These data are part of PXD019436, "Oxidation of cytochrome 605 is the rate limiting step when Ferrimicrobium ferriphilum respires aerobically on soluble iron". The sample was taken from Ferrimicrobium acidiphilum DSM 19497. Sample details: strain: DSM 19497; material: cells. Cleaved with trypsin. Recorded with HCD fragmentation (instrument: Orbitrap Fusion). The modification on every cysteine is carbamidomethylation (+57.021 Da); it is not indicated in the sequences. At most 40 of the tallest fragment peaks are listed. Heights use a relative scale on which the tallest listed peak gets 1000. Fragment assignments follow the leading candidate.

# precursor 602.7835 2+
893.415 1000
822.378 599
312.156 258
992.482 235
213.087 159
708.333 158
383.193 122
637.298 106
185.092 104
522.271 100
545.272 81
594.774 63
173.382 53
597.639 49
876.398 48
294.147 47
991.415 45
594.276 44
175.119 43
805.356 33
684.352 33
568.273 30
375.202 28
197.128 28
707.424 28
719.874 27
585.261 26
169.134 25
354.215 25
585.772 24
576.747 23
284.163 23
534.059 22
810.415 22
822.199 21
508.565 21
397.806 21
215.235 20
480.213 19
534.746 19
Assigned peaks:
ion	m/z
y1	175.119
y3	375.202
y4	522.271
y5	637.298
y6	708.333
y7	822.378
y8	893.415
y9	992.482
y10++	545.272
b2	213.087
b3	312.156
b4	383.193
b6	568.273
y7-NH3	805.356
b3-H2O	294.147
b5-NH3	480.213
a2	185.092
a3	284.163
parent-NH3++	594.276
internal-PV-CO	169.134
internal-PV	197.128
parent-NH3++ isotope	594.774
Sequence: DPVANADFAER [0.99]
Calculated mass: 1203.5520 Da; Precursor error: +0.4 ppm; Matched intensity: 86%; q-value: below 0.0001; Protein: Alanine dehydrogenase (ala, A0A0D8FUM8); Taxon: Ferrimicrobium acidiphilum; Neutral mass: 1203.552 Da